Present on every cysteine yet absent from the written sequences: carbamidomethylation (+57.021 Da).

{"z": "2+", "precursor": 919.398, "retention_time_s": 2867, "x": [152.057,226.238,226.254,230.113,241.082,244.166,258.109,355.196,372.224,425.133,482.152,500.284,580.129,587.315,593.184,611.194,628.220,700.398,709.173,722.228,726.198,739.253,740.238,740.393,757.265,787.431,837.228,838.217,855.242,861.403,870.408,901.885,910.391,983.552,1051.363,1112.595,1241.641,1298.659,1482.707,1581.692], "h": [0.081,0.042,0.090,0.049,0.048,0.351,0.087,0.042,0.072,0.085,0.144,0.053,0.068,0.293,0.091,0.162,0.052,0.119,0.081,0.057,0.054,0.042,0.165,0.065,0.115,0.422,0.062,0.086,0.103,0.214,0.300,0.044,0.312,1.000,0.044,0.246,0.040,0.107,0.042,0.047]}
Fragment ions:
| m/z | ion |
|---|---|
| 244.166 | y(2) |
| 372.224 | y(3) |
| 500.284 | y(4) |
| 587.315 | y(5) |
| 700.398 | y(6) |
| 787.431 | y(7) |
| 983.552 | y(9) |
| 1112.595 | y(10) |
| 1241.641 | y(11) |
| 1298.659 | y(12) |
| 258.109 | b(2) |
| 726.198 | b(6) |
| 855.242 | b(7) |
| 1051.363 | b(9) |
| 355.196 | y(3)-NH3 |
| 1482.707 | y(14)-H3PO4 |
| 241.082 | b(2)-NH3 |
| 580.129 | b(5)-NH3 |
| 628.220 | b(6)-H3PO4 |
| 709.173 | b(6)-NH3 |
| 757.265 | b(7)-H3PO4 |
| 837.228 | b(7)-H2O |
| 838.217 | b(7)-NH3 |
| 230.113 | a(2) |
| 870.408 | parent-H3PO4(2+) |
| 910.391 | parent-H2O(2+) |
Putative peptide: QES(ph)DGEEPVSLSQQPK
Assignment confidence: very high, 99%
Other contenders: nothing close
Theoretical neutral mass: 1836.7779 Da
Explained intensity: 76%
Bonds covered: 11 of 15
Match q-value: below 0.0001
Measured neutral mass: 1836.781 Da
Order not fixed by the main ion series: Q1-E2, S3-D4, P8-V9, P15-K16

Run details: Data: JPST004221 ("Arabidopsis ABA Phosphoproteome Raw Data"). Sample organism: Arabidopsis thaliana. Recorded for this sample: strain: Col-0; genotype: wild type; material: root; treatment: abscisic acid (ABA); dose: 50 µM; time: 0 min; extract: phosphopeptide enrichment (HAMMOC). Cleavage enzyme: trypsin. Spectra were acquired by HCD fragmentation; the instrument was Q Exactive.